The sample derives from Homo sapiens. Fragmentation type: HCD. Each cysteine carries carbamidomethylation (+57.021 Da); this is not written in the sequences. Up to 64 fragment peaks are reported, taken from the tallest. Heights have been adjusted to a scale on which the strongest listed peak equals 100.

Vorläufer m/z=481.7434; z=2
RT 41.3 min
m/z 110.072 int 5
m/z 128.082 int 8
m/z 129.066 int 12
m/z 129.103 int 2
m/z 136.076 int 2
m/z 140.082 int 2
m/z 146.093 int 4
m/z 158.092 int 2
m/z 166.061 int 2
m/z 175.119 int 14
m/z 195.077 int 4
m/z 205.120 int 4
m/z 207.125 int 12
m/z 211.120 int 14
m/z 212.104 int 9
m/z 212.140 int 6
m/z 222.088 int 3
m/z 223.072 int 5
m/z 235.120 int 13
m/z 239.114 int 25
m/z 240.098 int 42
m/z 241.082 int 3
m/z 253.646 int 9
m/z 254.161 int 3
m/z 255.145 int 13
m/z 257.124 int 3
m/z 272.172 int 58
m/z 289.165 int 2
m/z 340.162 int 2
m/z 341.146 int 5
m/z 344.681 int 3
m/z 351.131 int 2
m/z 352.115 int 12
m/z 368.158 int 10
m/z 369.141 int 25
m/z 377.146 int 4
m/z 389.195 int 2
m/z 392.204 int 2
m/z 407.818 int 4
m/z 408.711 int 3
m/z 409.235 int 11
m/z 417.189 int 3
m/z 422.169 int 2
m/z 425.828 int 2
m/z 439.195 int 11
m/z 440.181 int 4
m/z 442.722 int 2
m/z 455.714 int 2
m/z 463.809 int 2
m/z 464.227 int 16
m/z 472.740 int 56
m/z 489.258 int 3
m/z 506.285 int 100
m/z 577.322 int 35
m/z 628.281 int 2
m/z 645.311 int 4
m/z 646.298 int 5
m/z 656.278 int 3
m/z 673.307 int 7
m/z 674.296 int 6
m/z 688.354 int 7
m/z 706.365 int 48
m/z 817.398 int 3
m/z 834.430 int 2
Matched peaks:
175.119 → y1
272.172 → y2
409.235 → y3
506.285 → y4
253.646 → y4^2+
577.322 → y5
289.165 → y5^2+
706.365 → y6
834.430 → y7
257.124 → b2
158.092 → y1-17
254.161 → y2-18
255.145 → y2-17
392.204 → y3-17
489.258 → y4-17
688.354 → y6-18
344.681 → y6-18^2+
817.398 → y7-17
408.711 → y7-18^2+
239.114 → b2-18
240.098 → b2-17
368.158 → b3-18
369.141 → b3-17
439.195 → b4-18
440.181 → b4-17
673.307 → b6-18
674.296 → b6-17
472.740 → precursor-18^2+
207.125 → internal PH-28
235.120 → internal PH
110.072 → H immonium
ID: QQEAPHPR
Confidence: confident, 99%
Lower-ranked matches: -
Modifications: none | Elemental formula: C40H63N15O13 | Calculated monoisotopic mass: 961.4730 Da | Share of listed intensity explained: 78% | Bonds covered: 7 of 7 | Measured neutral mass: 961.472 Da